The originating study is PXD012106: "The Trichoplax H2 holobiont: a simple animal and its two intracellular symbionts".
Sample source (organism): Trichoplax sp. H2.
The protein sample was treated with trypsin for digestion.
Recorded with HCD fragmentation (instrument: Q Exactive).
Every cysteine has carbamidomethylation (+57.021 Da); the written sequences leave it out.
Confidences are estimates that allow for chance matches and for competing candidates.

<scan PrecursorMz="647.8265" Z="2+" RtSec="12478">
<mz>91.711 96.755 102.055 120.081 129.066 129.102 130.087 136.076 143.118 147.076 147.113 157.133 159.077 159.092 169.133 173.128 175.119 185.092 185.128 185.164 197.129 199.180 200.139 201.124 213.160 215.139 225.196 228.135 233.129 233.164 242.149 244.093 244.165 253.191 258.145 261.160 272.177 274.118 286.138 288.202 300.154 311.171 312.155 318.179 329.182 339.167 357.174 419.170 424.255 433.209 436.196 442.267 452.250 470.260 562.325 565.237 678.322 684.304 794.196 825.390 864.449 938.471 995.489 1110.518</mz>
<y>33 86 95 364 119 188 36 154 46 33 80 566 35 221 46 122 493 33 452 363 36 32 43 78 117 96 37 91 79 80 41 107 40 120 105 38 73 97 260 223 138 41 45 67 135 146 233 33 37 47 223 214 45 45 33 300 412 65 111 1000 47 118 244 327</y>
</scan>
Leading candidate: LADGLFLETCR (prob. 99%)
Formula: C56H91N15O18S | Calculated monoisotopic mass: 1293.6387 Da | Share of listed intensity explained: 65% | Neutral mass: 1293.638 Da | Order not shown by the fragments: L1-A2, T9-C10
Explained peaks: imm(E) (102.06), imm(F) (120.08), a2 (157.13), y1 (175.12), b2 (185.13), internal LF-CO (233.16), internal ADG (244.09), internal LF (261.16), internal DGL (286.14), b3 (300.15), internal GLF (318.18), a4 (329.18), b4-H2O (339.17), b4 (357.17), y3-NH3 (419.17), internal DGLF (433.21), y3 (436.20), a5 (442.27), b5-H2O (452.25), b5 (470.26), y4 (565.24), y5 (678.32), y6 (825.39), y7 (938.47), y8 (995.49), y9 (1110.52)